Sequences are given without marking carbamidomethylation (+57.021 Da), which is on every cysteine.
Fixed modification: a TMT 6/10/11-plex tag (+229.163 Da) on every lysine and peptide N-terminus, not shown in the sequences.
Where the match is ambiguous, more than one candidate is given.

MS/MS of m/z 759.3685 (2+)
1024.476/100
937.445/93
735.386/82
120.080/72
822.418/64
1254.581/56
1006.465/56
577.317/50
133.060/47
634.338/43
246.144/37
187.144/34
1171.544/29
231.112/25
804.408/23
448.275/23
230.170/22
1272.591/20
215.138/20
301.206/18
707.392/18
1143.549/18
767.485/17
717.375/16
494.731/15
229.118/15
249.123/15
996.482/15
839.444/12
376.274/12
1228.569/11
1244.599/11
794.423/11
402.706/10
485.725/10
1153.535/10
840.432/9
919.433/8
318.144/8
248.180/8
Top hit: AFEGTSN[Deamidated]SFTLN
ID confidence: 99%
Chemical formula: C64[13C]4H101N14[15N]O24; Calculated monoisotopic mass: 1516.7248 Da; Bonds covered: 11 of 11; Protein match: Neutral ceramidase (CTHT_0041230, G0SA72); Species: Chaetomium thermophilum; Neutral mass: 1516.722 Da
What each peak is:
  1024.476 b(8)
  937.445 b(7)
  735.386 b(5)
  120.080 Imm-F
  822.418 b(6)
  1254.581 b(10)-H2O
  1006.465 b(8)-H2O
  577.317 b(3)
  133.060 y(1)
  634.338 b(4)
  246.144 y(2)
  187.144 int(TL-CO)
  1171.544 b(9)
  231.112 int(FT-H2O)
  804.408 b(6)-H2O
  448.275 b(2)
  230.170 whole tag
  1272.591 b(10)
  215.138 int(TL)
  301.206 b(1)
  707.392 a(5)
  1143.549 a(9)
  717.375 b(5)-H2O
  229.118 y(2)-NH3
  249.123 int(FT)
  996.482 a(8)
  1244.599 a(10)
  794.423 a(6)
  1153.535 b(9)-H2O
  919.433 b(7)-H2O

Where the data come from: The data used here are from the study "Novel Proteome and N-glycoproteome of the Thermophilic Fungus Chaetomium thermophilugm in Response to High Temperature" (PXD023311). Source species: Thermochaetoides thermophila. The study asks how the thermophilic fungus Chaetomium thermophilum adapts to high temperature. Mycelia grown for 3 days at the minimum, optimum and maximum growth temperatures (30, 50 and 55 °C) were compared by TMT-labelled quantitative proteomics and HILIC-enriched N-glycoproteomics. Recorded for this sample: strain: CGMCC 3.17990; material: mycelium; medium: CCM medium; time: 3 days growth; temperature: 30, 50 and 55 °C mixed in one TMT set; fraction: 9. Proteins were digested with trypsin. Instrument: Q Exactive Plus (fragmentation by HCD).